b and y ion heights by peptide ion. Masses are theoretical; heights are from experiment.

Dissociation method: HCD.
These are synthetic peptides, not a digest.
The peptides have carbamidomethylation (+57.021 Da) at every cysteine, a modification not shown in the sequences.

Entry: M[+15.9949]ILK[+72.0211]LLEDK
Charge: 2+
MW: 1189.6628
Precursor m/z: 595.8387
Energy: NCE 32
147.113|100.0 (y1)
261.127|36.8 (b2)
262.140|45.7 (y2)
287.667|2.5 (b4 2+)
374.211|38.5 (b3)
391.182|23.3 (y3)
465.779|2.3 (y7 2+)
504.266|19.8 (y4)
522.321|0.6 (y8 2+)
574.327|17.0 (b4)
617.350|39.9 (y5)
687.411|2.7 (b5)
817.467|35.8 (y6)
930.551|54.0 (y7)
1043.635|1.1 (y8)
1044.565|0.5 (b8)

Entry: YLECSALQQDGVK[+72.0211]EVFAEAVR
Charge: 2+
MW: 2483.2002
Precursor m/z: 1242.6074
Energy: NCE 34
175.119|34.7 (y1)
274.187|8.9 (y2)
277.155|42.5 (b2)
345.224|40.5 (y3)
406.197|21.8 (b3)
474.267|22.9 (y4)
545.304|36.4 (y5)
692.373|60.2 (y6)
791.441|39.7 (y7)
920.484|40.1 (y8)
1120.600|63.7 (y9)
1219.668|11.6 (y10)
1276.690|100.0 (y11)
1391.717|69.6 (y12)
1519.775|58.1 (y13)
1647.834|53.3 (y14)
1760.918|29.0 (y15)
1831.955|13.2 (y16)
1918.987|9.2 (y17)

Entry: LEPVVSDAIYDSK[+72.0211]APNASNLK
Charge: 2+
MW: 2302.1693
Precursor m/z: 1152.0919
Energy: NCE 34
147.113|5.8 (y1)
243.134|19.0 (b2)
260.197|2.3 (y2)
340.187|9.9 (b3)
374.240|5.9 (y3)
439.255|7.1 (b4)
461.272|16.6 (y4)
532.309|9.4 (y5)
538.324|6.0 (b5)
646.352|2.8 (y6)
743.405|100.0 (y7)
811.420|6.7 (b8)
814.442|33.5 (y8)
924.504|1.7 (b9)
1014.558|7.4 (y9)
1101.590|20.6 (y10)
1216.617|19.4 (y11)
1379.680|37.8 (y12)
1492.764|12.0 (y13)
1563.801|8.3 (y14)
1678.828|5.3 (y15)
1765.860|8.5 (y16)
1864.929|3.7 (y17)

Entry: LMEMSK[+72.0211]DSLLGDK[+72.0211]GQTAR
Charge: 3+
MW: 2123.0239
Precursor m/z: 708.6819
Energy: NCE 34
175.119|100.0 (y1)
245.132|13.1 (b2)
347.204|11.1 (y3)
374.174|10.3 (b3)
532.284|43.0 (y5)
732.400|39.3 (y6)
904.448|83.0 (y8)
1017.532|26.4 (y9)
1130.616|28.3 (y10)
1217.648|25.2 (y11)

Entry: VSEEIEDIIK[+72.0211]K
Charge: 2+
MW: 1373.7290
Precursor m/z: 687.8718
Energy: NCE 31
147.113|43.9 (y1)
187.108|50.2 (b2)
316.150|15.3 (b3)
347.229|100.0 (y2)
445.193|35.8 (b4)
460.313|47.9 (y3)
465.779|1.6 (y7 2+)
558.277|7.3 (b5)
573.397|32.6 (y4)
638.338|2.5 (y10 2+)
802.346|7.0 (b7)
817.467|85.6 (y6)
915.431|3.9 (b8)
930.551|61.1 (y7)
1028.515|1.2 (b9)
1059.593|37.3 (y8)
1188.636|29.4 (y9)
1228.631|0.2 (b10)
1275.668|37.3 (y10)

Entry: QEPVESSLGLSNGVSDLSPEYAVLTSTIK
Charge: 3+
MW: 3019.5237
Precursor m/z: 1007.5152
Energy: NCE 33
147.113|13.2 (y1)
258.108|18.5 (b2)
260.197|4.3 (y2)
355.161|4.8 (b3)
361.245|3.6 (y3)
448.277|11.5 (y4)
454.230|7.6 (b4)
549.324|20.5 (y5)
583.272|7.9 (b5)
611.340|14.1 (y11 2+)
654.856|3.3 (y12 2+)
662.408|26.1 (y6)
757.336|3.7 (b7)
761.477|20.6 (y7)
832.514|17.7 (y8)
870.420|8.5 (b8)
927.442|16.3 (b9)
995.577|27.0 (y9)
1040.526|14.3 (b10)
1124.620|11.6 (y10)
1127.558|3.6 (b11)
1221.672|100.0 (y11)
1241.601|2.2 (b12)
1308.705|47.9 (y12)
1421.789|10.2 (y13)
1536.816|6.4 (y14)
1599.750|3.3 (b16)
1623.848|21.8 (y15)
1779.938|1.7 (y17)